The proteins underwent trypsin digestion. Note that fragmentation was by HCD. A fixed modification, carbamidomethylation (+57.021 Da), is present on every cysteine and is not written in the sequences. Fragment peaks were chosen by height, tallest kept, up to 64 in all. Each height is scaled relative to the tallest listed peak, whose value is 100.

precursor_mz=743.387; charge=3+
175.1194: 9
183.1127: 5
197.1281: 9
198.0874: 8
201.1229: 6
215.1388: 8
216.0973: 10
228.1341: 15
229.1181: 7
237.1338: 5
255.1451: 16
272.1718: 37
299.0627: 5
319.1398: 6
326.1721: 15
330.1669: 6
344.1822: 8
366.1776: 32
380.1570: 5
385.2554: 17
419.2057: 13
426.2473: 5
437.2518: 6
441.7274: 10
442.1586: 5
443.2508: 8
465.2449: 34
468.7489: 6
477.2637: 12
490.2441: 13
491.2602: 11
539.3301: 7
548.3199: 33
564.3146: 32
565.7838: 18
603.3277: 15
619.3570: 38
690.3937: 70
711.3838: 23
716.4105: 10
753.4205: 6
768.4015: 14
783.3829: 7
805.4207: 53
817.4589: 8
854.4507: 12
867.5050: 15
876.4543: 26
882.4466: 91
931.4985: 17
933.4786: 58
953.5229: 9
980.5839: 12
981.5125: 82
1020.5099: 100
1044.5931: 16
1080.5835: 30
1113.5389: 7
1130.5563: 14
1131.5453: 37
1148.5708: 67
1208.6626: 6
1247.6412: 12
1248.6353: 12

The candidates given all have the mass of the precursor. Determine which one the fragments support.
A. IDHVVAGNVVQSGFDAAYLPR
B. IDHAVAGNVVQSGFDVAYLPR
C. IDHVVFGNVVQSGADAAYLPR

Candidate C. Counting the matched b and y ions gives 12 for A, 8 for B and 23 for C.

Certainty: 0.99
Annotated peaks:
175.1194	y1+
198.0874	int QS-H2O
201.1229	a2+
216.0973	int QS
228.1341	int VQ
229.1181	b2+
237.1338	int HV
255.1451	y2-NH3+
272.1718	y2+
319.1398	int FGN
366.1776	b3+
385.2554	y3+
437.2518	a4+
441.7274	b8++
465.2449	b4+
491.2602	b9++
548.3199	y4+
564.3146	b5+
565.7838	y11-H2O++
619.3570	y5+
690.3937	y6+
711.3838	b6+
768.4015	b7+
805.4207	y7+
854.4507	a8+
876.4543	y8+
882.4466	b8+
933.4786	y9+
953.5229	a9+
981.5125	b9+
1020.5099	y10+
1080.5835	b10+
1130.5563	y11-H2O+
1131.5453	y11-NH3+
1148.5708	y11+
1247.6412	y12+
1248.6353	y12+ isotope
Likely interfering peptide: LTEVLNTIIAPM[+15.9949]R, charge 2, m/z 743.92; its peaks: b2+ 215.1388, b3+ 344.1822, y3+ 419.2057, b4+ 443.2508, y4+ 490.2441, y5+ 603.3277, y6+ 716.4105, y7+ 817.4589, y8+ 931.4985, y9+ 1044.5931